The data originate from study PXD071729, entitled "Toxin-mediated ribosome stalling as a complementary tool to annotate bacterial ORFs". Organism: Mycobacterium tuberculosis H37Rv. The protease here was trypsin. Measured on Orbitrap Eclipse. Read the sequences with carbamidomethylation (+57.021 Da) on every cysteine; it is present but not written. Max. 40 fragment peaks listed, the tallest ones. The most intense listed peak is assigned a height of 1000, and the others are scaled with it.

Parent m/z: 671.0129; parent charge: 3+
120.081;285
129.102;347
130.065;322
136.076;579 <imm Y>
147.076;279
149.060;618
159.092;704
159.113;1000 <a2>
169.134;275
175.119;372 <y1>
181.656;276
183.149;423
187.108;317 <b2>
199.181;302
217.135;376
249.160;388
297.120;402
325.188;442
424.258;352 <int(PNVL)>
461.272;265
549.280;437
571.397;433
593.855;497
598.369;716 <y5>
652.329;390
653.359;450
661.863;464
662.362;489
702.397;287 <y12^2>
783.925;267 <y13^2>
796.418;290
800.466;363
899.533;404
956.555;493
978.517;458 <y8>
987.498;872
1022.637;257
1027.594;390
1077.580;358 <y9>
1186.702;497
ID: SVEEYVNLVDQHPNVLR (90%)
Mods: none | Elemental formula: C88H139N25O29 | Error: -0.1 ppm | Share of listed intensity explained: 27% | Backbone bonds with an ion: 7 of 16 | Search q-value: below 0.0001 | Source protein: Probable transcriptional regulatory protein (Probably AsnC-family) (Rv3050c, I6XG13) | Protein positions: 110-126 | Organism: Mycobacterium tuberculosis